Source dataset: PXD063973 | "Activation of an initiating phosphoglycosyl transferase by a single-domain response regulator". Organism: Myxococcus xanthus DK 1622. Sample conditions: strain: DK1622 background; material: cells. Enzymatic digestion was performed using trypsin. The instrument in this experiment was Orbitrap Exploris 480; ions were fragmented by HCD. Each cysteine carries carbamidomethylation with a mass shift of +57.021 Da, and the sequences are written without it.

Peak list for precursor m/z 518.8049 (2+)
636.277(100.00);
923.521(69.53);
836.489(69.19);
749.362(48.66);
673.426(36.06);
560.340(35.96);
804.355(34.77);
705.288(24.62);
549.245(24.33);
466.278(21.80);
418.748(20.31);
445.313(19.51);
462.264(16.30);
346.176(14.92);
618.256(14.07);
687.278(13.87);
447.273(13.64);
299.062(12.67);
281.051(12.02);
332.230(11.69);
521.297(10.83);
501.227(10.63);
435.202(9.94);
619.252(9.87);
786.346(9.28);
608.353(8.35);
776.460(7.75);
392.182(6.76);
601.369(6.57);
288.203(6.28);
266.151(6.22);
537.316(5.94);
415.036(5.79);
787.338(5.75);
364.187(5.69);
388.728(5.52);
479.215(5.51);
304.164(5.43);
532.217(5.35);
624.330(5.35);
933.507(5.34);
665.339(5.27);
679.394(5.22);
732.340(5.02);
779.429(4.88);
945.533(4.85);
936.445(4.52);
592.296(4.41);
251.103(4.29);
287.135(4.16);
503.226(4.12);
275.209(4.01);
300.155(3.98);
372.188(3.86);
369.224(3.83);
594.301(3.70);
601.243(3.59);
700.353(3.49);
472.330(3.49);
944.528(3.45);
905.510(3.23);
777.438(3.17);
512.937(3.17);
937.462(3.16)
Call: LSYIDIGKK
Certainty: 99%
Modifications: none; Precursor mass error: -1.2 ppm; Cleavages seen: 7 of 8; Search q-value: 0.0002; Taxon: Myxococcus xanthus; Neutral mass: 1035.595 Da; Termini: one end was not made by the enzyme; Order taken from the database: none
Peak annotations: 275.209 = y2; 332.230 = y3; 445.313 = y4; 560.340 = y5; 673.426 = y6; 836.489 = y7; 418.748 = y7²⁺; 923.521 = y8; 462.264 = y8²⁺; 364.187 = b3; 592.296 = b5; 905.510 = y8-H2O; 346.176 = b3-H2O; 392.182 = internal YID; 479.215 = internal SYID